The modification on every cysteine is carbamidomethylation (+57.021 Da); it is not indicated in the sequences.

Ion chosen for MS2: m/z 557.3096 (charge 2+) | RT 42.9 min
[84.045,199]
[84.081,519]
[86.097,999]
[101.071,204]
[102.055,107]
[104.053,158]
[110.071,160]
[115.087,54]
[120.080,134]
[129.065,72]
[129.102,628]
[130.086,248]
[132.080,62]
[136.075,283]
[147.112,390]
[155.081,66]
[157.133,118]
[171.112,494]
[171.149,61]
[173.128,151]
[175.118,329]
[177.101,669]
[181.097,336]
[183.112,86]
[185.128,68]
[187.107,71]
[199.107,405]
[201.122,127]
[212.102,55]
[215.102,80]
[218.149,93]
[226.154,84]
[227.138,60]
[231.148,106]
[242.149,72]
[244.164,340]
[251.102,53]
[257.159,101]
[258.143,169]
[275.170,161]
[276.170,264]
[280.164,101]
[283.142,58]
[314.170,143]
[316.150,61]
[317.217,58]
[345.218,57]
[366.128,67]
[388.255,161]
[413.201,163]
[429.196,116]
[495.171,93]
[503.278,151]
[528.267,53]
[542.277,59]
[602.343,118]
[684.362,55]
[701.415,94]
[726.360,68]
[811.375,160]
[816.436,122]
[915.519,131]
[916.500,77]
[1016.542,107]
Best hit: PTVDVVDLQK (99%)
PTMs: none; Elemental formula: C49H84N12O17; Error: -2.8 ppm; Explained intensity: 57%; Bonds covered: 9 of 9; Protein's organism: Nitrospira moscoviensis; Precursor neutral mass: 1112.605 Da
Assigned peaks:
84.045 immonium Q-NH3
84.081 immonium K-NH3
86.097 immonium L/I
101.071 immonium Q
129.102 y1-H2O
130.086 y1-NH3
147.112 y1
171.112 a2
181.097 b2-H2O
199.107 b2
257.159 y2-H2O
258.143 y2-NH3
275.170 y2
280.164 b3-H2O
314.170 int(VDV)
316.150 int(TVD)
388.255 y3
413.201 b4
429.196 int(DVVD)
503.278 y4
602.343 y5
701.415 y6
726.360 b7
816.436 y7
915.519 y8
1016.542 y9

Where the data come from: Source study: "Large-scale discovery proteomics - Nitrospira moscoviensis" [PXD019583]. The sample material stems from Nitrospira moscoviensis. Sample details: run type: fraction series; strain: M-1; genome: NZ_CP011801.1; material: cells; medium: NOB mineral salts medium with nitrite; setting: membrane bioreactor, steady state; extract: soluble protein fraction, high pH reversed-phase fractionated; fraction: high pH fraction 3. The enzyme used for digestion was trypsin. MS instrument: Q Exactive.